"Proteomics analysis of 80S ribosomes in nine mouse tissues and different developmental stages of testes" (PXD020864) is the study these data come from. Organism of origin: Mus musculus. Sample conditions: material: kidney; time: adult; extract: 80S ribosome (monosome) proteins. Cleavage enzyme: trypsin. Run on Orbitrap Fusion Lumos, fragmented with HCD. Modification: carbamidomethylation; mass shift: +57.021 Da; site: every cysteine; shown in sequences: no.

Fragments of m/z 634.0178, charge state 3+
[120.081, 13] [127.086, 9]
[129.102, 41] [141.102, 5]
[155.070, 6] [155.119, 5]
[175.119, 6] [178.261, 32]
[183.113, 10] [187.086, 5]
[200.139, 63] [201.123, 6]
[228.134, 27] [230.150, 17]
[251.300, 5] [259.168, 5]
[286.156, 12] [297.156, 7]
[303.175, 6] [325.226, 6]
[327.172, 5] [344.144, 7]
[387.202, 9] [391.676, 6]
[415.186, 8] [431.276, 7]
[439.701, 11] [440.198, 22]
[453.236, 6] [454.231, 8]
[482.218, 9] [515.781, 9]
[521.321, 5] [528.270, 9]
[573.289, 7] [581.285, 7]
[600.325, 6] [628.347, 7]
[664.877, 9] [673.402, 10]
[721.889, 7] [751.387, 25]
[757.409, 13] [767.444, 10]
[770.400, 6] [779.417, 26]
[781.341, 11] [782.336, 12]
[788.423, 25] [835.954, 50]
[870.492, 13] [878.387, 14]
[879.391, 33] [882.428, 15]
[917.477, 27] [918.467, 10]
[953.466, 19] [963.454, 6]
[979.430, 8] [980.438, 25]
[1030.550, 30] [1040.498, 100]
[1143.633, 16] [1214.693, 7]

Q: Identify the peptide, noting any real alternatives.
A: TKLDDLALLEDLEKQR
Estimated confidence: 0.99

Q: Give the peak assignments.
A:
| m/z | ion |
|---|---|
| 175.119 | y1+ |
| 230.150 | b2+ |
| 286.156 | y2-NH3+ |
| 303.175 | y2+ |
| 325.226 | b3-H2O+ |
| 344.144 | int LDD |
| 415.186 | int DDLA |
| 431.276 | y3+ |
| 515.781 | y8++ |
| 573.289 | b5+ |
| 628.347 | p-NH3+++ |
| 673.402 | y5+ |
| 721.889 | y12++ |
| 757.409 | b7+ |
| 770.400 | y6-H2O+ |
| 779.417 | y13++ |
| 788.423 | y6+ |
| 835.954 | y14++ |
| 870.492 | b8+ |
| 917.477 | y7+ |
| 1030.550 | y8+ |
| 1143.633 | y9+ |
| 1214.693 | y10+ |
Likely co-fragmented peptide: NISAMGLYWGR (2+, m/z 634.32): b2+ 228.134, y4+ 581.285, y6+ 751.387, y7+ 882.428, y8+ 953.466, y9+ 1040.498